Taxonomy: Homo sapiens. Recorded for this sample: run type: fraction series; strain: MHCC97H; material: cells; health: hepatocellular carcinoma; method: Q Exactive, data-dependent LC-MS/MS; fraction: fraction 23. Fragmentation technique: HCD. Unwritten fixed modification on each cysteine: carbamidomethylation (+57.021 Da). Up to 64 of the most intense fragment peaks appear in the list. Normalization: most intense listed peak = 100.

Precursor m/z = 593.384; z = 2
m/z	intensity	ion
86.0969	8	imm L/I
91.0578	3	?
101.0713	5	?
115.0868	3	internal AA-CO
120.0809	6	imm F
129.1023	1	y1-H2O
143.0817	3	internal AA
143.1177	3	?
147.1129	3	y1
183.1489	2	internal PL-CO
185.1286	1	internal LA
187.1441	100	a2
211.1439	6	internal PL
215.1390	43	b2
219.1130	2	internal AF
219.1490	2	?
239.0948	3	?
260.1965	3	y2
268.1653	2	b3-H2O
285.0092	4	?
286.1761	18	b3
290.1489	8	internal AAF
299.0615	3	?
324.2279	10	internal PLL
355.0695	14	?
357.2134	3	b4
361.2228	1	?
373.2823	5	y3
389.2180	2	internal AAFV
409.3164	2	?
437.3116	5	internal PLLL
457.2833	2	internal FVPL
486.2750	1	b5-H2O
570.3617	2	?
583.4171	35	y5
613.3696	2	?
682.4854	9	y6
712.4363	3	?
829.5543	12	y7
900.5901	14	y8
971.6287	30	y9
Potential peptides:
#1 TLAAFVPLLLK: 99%
Matched intensity: 88%
Bonds covered: 8 of 10
Protein's organism: Homo sapiens
Measured neutral mass: 1184.753 Da
Order not shown by the fragments: T1-L2, P7-L8